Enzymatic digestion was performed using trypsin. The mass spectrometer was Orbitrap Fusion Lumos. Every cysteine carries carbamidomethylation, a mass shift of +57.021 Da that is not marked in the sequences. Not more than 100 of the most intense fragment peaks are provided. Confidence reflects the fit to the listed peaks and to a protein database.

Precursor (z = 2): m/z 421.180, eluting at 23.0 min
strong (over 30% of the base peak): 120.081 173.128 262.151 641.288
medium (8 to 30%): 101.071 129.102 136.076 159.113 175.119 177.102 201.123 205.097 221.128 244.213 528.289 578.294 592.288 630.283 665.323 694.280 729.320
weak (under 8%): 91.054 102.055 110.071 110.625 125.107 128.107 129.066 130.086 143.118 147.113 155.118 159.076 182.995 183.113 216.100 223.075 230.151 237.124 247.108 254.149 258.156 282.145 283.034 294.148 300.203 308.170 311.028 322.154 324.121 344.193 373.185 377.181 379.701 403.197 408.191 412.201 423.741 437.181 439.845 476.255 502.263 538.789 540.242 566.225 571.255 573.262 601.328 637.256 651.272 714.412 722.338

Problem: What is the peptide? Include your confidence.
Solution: FGAEDM[+15.9949]R
Chance of being right: 99%

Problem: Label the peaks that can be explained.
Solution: y1 at 175.119; y2 at 322.154; y3 at 437.181; y4 at 566.225; y5 at 637.256; y6 at 694.280; b2 at 205.097; y2-CH4SO at 258.156; y3-CH4SO at 373.185; y5-CH4SO at 573.262; y6-CH4SO at 630.283; a2 at 177.102; imm. E at 102.055; imm. F at 120.081

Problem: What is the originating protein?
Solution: Ribosome production factor 2 homolog (EHI_029200, C4MAW7), residues 226 to 232; the same sequence is also encoded elsewhere (other genes: 1).

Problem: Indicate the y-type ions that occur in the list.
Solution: y1, y2, y3, y4, y5 and y6.

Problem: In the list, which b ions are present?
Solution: b2.

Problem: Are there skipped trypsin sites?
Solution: None were missed.